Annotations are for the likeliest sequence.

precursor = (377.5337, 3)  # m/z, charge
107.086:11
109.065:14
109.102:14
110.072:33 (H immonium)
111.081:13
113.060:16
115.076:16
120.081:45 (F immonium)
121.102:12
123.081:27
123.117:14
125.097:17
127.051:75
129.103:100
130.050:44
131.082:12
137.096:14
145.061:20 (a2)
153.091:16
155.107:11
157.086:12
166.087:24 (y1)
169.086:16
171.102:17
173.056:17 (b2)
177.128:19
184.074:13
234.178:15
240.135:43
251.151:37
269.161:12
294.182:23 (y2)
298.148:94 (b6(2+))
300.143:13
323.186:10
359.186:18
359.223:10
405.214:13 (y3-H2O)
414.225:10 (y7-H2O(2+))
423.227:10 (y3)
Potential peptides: {"GDLHTALEKF": "99%"}
Modifications: none; Chemical formula: C51H79N13O16; Theoretical neutral mass: 1129.5768 Da; Precursor error: +2.2 ppm; Taxon: Mus musculus; Measured neutral mass: 1129.579 Da; Order taken from the database: G1-D2, L3-A6

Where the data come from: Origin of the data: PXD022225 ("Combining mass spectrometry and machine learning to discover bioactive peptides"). The biological material was derived from Mus musculus. Peptides analyzed as is, no protease digest. Fragmented by HCD.